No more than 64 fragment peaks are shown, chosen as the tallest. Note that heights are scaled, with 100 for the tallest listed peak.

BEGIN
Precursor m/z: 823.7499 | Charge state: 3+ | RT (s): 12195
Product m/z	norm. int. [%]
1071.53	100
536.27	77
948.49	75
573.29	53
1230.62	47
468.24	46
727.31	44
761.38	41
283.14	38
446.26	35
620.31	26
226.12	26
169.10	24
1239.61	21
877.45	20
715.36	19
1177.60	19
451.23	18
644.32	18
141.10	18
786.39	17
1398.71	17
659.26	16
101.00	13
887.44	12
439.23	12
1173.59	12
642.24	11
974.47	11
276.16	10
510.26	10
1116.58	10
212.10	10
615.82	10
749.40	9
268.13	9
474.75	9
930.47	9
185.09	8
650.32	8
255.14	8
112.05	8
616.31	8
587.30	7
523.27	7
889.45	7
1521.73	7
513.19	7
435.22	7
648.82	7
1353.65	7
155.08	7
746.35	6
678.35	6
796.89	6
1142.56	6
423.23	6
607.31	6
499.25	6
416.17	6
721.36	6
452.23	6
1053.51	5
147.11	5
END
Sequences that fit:
- VGAGGPAPAAGAAPAGGPAPSTAAAPAEEK | almost certain
Molecular formula: C106H169N31O37; Monoisotopic mass: 2468.2296 Da; From protein: Large ribosomal subunit protein P1 (RPLP1, P05386); Order not shown by the fragments: V1-P6, G11-A12, P14-A15, P26-E28
Fragment matches: y1 +K 147.11 | y2 +E 276.16 | y5 +PAE 573.29 | y6 +A 644.32 | y7 +A 715.36 | y8 +A 786.39 | y9 +T 887.44 | y10 +S 974.47 | y11 +P 1071.53 | y11(2+) 536.27 | y12 +A 1142.56 | y13 +P 1239.61 | y13(2+) 620.31 | y14(2+) +G 648.82 | y15 +G 1353.65 | y17 +PA 1521.73 | y17(2+) 761.38 | y18(2+) +A 796.89 | b6 439.23 | b7 +A 510.26 | b8 +P 607.31 | b9 +A 678.35 | b10 +A 749.40 | b12 +GA 877.45 | b13 +A 948.49 | b15 +PA 1116.58 | b16 +G 1173.59 | b17 +G 1230.62 | b19 +PA 1398.71 | y9-18(2+) 435.22 | y11-18 1053.51 | b13-18 930.47 | internal PA-28 141.10 | internal GP 155.08 | internal PA 169.10 | internal PS 185.09 | internal GGP 212.10 | internal GPA 226.12 | internal AGGP 283.14 | internal PAGGPA 451.23 | internal PSTAAA 499.25

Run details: The sample was prepared from Homo sapiens. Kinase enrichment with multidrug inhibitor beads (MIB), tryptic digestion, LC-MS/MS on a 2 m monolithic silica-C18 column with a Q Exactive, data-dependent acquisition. Sample conditions: extract: multidrug inhibitor bead kinase enrichment; method: 2 m monolithic silica-C18 column, Q Exactive. Ions fragmented via HCD.